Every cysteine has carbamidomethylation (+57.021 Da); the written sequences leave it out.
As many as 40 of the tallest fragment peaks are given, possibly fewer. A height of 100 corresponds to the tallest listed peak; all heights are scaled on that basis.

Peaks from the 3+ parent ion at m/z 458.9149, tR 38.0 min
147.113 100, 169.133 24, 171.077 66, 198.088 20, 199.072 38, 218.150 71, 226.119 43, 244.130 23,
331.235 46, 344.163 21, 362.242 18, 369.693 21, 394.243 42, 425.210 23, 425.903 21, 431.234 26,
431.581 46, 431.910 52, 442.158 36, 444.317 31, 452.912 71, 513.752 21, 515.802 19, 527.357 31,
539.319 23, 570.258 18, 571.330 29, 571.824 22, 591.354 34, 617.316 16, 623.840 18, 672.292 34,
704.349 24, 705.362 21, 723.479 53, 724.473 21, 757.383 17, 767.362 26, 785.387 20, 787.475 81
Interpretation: QSEDKPVM(ox)ILAK (very strong)
Mods: oxidation on M8
Formula: C59H103N15O20S
Precursor error: +0.3 ppm
Intensity explained: 60%
Bond coverage: 8 of 11
Source protein: transketolase (RvY_05085-1, A0A1D1V0K1)
Residues: 239-250
Protein's organism: Ramazzottius varieornatus
Neutral mass: 1373.723 Da
Residues whose order the peaks leave open: S2-E3, D4-K5, P6-V7
Annotation:
147.113 100 "y(1)", 169.133 24 "unknown", 171.077 66 "unknown", 198.088 20 "b(2)-H2O", 199.072 38 "b(2)-NH3", 218.150 71 "y(2)", 226.119 43 "unknown", 244.130 23 "int. DK",
331.235 46 "y(3)", 344.163 21 "int. PVM(ox)", 362.242 18 "y(7)-CH4SO++", 369.693 21 "unknown", 394.243 42 "y(7)++", 425.210 23 "unknown", 425.903 21 "unknown", 431.234 26 "unknown",
431.581 46 "unknown", 431.910 52 "unknown", 442.158 36 "b(4)-H2O", 444.317 31 "y(4)", 452.912 71 "prec-H2O+++", 513.752 21 "b(9)-H2O++", 515.802 19 "y(9)++", 527.357 31 "y(5)-CH4SO",
539.319 23 "unknown", 570.258 18 "b(5)-H2O", 571.330 29 "unknown", 571.824 22 "unknown", 591.354 34 "y(5)", 617.316 16 "unknown", 623.840 18 "y(11)++", 672.292 34 "unknown",
704.349 24 "unknown", 705.362 21 "unknown", 723.479 53 "y(7)-CH4SO", 724.473 21 "unknown", 757.383 17 "unknown", 767.362 26 "b(7)-NH3", 785.387 20 "unknown", 787.475 81 "y(7)"

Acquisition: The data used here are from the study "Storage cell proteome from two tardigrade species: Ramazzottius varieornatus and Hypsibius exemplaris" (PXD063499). The study covers Ramazzottius varieornatus and Hypsibius exemplaris. Conditions of this sample: material: storage cells; treatment: starved 48 h. Protease used: trypsin. Mass spectrometer: Orbitrap Exploris 480. Fragmentation method: HCD.